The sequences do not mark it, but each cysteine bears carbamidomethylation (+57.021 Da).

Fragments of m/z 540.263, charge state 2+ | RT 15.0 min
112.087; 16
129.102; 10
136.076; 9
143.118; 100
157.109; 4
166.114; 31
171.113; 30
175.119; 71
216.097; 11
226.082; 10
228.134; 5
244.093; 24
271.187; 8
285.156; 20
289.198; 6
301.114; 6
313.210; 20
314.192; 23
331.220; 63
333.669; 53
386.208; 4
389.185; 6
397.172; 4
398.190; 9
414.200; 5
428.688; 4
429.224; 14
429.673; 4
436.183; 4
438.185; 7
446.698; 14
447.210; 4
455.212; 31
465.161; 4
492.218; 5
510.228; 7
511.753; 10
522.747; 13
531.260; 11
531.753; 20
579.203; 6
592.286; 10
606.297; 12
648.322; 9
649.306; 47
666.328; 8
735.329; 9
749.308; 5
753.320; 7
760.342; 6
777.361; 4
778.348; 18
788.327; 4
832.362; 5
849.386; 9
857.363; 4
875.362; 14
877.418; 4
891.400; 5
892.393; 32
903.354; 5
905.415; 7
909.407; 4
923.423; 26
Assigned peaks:
175.119: y(1)
331.220: y(2)
666.328: y(5)
333.669: y(5) 2+
398.190: y(6) 2+
455.212: y(7) 2+
511.753: y(8) 2+
171.113: b(2)
285.156: b(3)
414.200: b(4)
749.308: b(7)
905.415: b(8)
157.109: y(1)-H2O
313.210: y(2)-H2O
314.192: y(2)-NH3
429.224: y(3)-NH3
592.286: y(4)-NH3
648.322: y(5)-H2O
649.306: y(5)-NH3
777.361: y(6)-H2O
778.348: y(6)-NH3
389.185: y(6)-H2O 2+
891.400: y(7)-H2O
892.393: y(7)-NH3
446.698: y(7)-NH3 2+
397.172: b(4)-NH3
143.118: a(2)
877.418: a(8)
531.260: precursor-H2O 2+
531.753: precursor-NH3 2+
216.097: int(NE-CO)
226.082: int(NE-H2O)
228.134: int(LN)
244.093: int(NE)
301.114: int(NEG)
465.161: int(EGYD)
492.218: int(GYDR)
112.087: imm. R-NH3
136.076: imm. Y
Putative peptide: GLNEGYDRR (confidence 99%)
Elemental formula: C44H70N16O16 | Explained intensity: 78% | Order taken from the database: G5-D7

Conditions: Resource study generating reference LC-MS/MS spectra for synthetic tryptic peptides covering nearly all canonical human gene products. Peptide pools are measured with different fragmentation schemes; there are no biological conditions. Conditions of this sample: run type: standard. Which fragmentation method? HCD. No biological sample was used; the peptides were synthesised.